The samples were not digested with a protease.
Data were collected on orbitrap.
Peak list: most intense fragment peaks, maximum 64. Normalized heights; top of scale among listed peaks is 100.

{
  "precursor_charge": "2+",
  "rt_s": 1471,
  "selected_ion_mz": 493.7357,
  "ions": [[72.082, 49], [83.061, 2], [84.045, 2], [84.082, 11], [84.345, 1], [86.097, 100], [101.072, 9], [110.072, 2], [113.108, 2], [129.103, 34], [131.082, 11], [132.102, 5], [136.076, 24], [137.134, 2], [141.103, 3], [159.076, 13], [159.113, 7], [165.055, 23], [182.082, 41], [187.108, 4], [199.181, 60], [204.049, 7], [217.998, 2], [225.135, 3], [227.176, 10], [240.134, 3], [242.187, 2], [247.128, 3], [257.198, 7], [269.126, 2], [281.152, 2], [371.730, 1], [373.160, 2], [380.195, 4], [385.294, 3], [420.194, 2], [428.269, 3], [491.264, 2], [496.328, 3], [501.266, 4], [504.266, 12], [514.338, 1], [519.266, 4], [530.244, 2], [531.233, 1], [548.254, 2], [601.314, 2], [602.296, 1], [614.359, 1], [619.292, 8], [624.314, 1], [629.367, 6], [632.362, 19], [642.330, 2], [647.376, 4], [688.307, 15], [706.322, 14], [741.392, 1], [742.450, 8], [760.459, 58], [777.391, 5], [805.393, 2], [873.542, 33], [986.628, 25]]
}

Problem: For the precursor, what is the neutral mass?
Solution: The expression (m/z − 1.00728) × 2 evaluates to 985.457 Da.

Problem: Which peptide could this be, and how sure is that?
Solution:
1. ASQKGM[Oxidation]SVY [0.98]

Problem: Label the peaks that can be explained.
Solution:
| m/z | ion |
|---|---|
| 72.082 | Imm-V |
| 84.045 | Imm-Q-NH3 |
| 84.082 | Imm-K-NH3 |
| 101.072 | Imm-Q |
| 131.082 | a2 |
| 136.076 | Imm-Y |
| 159.076 | b2 |
| 182.082 | y1 |
| 269.126 | b3-H2O |
| 281.152 | y2 |
| 420.194 | internal KGM[Oxidation]S |
| 619.292 | b6 |
| 688.307 | b7-H2O |
| 706.322 | b7 |
| 741.392 | b8-CH4SO |
| 777.391 | a8 |
| 805.393 | b8 |

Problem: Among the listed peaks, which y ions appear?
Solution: y1 and y2.

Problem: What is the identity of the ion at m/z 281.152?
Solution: What appears at m/z 281.152 is y2, namely the last 2 residues (VY), charge 1+.

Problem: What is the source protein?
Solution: Calponin-3 (CNN3, Q15417), residues 253 to 261.

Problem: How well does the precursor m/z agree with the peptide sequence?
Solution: Calculation gives m/z 493.7342, hence an error of +3.0 ppm.